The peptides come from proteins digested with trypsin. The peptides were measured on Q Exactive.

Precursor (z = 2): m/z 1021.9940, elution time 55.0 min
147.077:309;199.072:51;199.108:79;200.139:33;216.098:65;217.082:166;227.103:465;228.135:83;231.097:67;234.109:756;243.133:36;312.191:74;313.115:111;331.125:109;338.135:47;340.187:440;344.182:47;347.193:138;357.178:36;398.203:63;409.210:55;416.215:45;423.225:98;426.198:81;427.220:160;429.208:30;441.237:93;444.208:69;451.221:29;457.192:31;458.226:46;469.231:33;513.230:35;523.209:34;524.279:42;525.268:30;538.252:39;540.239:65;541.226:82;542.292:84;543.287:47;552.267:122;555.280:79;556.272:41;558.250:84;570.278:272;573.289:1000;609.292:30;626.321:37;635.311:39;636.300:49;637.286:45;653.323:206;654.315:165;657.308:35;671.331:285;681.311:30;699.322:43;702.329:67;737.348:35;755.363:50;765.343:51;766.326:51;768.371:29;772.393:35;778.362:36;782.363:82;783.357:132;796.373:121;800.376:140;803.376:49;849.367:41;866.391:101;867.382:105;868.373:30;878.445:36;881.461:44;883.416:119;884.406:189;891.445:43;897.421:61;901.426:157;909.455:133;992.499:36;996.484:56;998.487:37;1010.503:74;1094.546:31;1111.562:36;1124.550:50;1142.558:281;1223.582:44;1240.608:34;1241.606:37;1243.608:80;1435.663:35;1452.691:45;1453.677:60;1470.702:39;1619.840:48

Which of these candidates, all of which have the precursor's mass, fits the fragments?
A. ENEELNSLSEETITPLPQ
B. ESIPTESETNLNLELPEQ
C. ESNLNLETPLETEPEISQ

C. In terms of matched b and y ions, the counts are 1 for A, 4 for B and 19 for C.

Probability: 99%
Marked peaks: 573.289 (y5); 234.109 (y2); 227.103 (int. EP); 340.187 (int. PLE); 147.077 (y1); 671.331 (b6); 1142.558 (y10); 570.278 (int. PLETE); 653.323 (b6-H2O); 884.406 (b8-NH3); 217.082 (b2); 654.315 (b6-NH3); 427.220 (int. PEIS); 901.426 (b8); 800.376 (b7); 347.193 (y3); 783.357 (b7-NH3); 883.416 (b8-H2O); 313.115 (b3-H2O); 331.125 (b3); 441.237 (int. LETP); 558.250 (b5); 228.135 (int. NL); 782.363 (b7-H2O); 541.226 (b5-NH3); 426.198 (b4-H2O); 1243.608 (y11); 199.108 (int. TP); 555.280 (y5-H2O); 312.191 (int. TPL); 444.208 (b4); 702.329 (y6); 231.097 (int. ET); 540.239 (b5-H2O); 216.098 (y2-H2O); 1453.677 (b13-NH3); 199.072 (b2-H2O); 1124.550 (y10-H2O); 803.376 (y7); 344.182 (int. LET); 458.226 (y4-H2O); 416.215 (a4); 1452.691 (b13-H2O); 1223.582 (b11-NH3); 1470.702 (b13); 998.487 (b9); 1241.606 (b11 13C); 243.133 (int. LE); 1111.562 (b10); 357.178 (int. NLE); 772.393 (a7); 1240.608 (b11); 469.231 (int. EPEI); 200.139 (int. NL-CO); 457.192 (int. ETEP); 1094.546 (b10-NH3); 429.208 (int. SNLN)